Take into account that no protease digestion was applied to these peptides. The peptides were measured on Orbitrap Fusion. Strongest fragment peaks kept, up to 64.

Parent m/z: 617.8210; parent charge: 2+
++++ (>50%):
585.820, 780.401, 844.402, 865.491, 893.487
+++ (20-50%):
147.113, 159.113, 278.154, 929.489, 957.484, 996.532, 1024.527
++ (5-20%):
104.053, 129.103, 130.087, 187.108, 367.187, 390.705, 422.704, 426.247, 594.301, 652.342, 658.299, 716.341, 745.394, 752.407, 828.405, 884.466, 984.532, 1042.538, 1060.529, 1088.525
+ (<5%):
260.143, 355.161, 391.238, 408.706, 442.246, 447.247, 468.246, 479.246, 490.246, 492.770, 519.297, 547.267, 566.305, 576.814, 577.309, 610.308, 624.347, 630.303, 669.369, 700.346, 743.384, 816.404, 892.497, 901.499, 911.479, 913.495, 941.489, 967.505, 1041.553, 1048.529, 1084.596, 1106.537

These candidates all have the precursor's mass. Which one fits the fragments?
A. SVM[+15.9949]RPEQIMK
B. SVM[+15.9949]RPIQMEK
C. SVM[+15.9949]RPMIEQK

A; SVM[+15.9949]RPEQIMK. Totals of matched b and y ions: 15 for A, 7 for B and 7 for C.

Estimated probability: 99%
Explained peaks: 147.113 y1, 278.154 y2, 391.238 y3, 519.297 y4, 745.394 y6, 901.499 y7, 1048.529 y8, 187.108 b2, 490.246 b4, 716.341 b6, 844.402 b7, 422.704 b7^2, 957.484 b8, 479.246 b8^2, 1088.525 b9, 129.103 y1-H2O, 130.087 y1-NH3, 260.143 y2-H2O, 884.466 y7-NH3, 442.246 y7-H2O^2, 984.532 y8-CH4SO, 426.247 b4-CH4SO, 652.342 b6-CH4SO, 780.401 b7-CH4SO, 893.487 b8-CH4SO, 1024.527 b9-CH4SO, 159.113 a2, 816.404 a7, 929.489 a8, 1060.529 a9, 585.820 parent-CH4SO^2, 355.161 int(PEQ), 468.246 int(PEQI), 104.053 M immonium